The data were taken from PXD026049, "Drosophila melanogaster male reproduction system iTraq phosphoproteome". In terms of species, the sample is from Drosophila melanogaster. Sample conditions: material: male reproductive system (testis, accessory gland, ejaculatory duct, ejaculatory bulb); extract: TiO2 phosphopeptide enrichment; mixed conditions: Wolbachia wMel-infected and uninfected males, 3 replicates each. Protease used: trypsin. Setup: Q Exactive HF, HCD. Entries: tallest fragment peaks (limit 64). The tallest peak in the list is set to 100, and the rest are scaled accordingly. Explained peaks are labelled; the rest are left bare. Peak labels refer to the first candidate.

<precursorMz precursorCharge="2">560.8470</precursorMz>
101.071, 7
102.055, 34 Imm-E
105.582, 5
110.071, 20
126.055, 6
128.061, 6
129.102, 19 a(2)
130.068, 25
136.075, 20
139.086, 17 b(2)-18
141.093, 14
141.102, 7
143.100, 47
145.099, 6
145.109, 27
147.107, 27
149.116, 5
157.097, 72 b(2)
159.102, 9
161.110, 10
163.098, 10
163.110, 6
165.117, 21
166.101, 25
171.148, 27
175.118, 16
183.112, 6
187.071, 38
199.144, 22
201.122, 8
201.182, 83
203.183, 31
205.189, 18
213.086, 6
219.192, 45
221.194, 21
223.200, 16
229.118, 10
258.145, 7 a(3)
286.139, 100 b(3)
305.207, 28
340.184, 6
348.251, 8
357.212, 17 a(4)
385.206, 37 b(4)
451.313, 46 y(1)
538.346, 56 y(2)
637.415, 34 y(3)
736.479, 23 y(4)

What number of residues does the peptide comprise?
8 residues long.

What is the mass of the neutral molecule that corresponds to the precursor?
Evaluating 2 × (m/z − 1.00728) gives 1119.679 Da.

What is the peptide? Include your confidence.
VGEVVVSK[iTRAQ8plex]
Match confidence: high, 99%
Not ruled out: none in contention

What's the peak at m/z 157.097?
You are looking at b(2) at m/z 157.097, which corresponds to the first 2 residues (VG), charge 1+.

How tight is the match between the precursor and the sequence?
The m/z should be 560.8476 in theory, so the error is -1.1 ppm.

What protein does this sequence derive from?
60 kDa heat shock protein homolog 2, mitochondrial (Hsp60C, Q9VMN5), residues 345 to 352.